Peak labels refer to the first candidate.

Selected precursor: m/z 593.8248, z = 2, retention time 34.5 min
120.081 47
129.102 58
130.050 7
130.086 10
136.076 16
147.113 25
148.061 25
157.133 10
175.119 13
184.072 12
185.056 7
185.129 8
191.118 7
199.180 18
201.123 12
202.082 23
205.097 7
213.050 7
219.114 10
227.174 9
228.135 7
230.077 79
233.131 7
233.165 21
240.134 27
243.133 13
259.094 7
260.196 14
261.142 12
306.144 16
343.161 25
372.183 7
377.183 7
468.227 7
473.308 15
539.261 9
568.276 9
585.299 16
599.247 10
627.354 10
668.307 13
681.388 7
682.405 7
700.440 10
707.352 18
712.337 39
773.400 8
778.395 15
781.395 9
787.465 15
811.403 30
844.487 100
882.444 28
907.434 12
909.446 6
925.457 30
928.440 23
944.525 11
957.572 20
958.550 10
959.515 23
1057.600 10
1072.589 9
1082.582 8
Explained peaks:
147.11	y1 +K
260.20	y2 +L
473.31	y4 +NV
700.44	y6 +NI
787.47	y7 +S
844.49	y8 +G
957.57	y9 +L
1072.59	y10 +D
230.08	b2 +ND
343.16	b3 +L
129.10	y1-H2O
130.09	y1-NH3
213.05	b2-NH3
909.45	b9-H2O
202.08	a2
Top hit: NDLGSNINVLK
Probability: 0.99
Precursor mass error: -0.3 ppm
Share of listed intensity explained: 38%
Bond coverage: 8 of 10
Neutral mass: 1185.635 Da

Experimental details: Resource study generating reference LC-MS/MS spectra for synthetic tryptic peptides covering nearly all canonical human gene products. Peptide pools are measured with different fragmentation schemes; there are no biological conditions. Experimental condition: run type: standard. MS/MS fragmentation: HCD. The peptides are synthetic standards.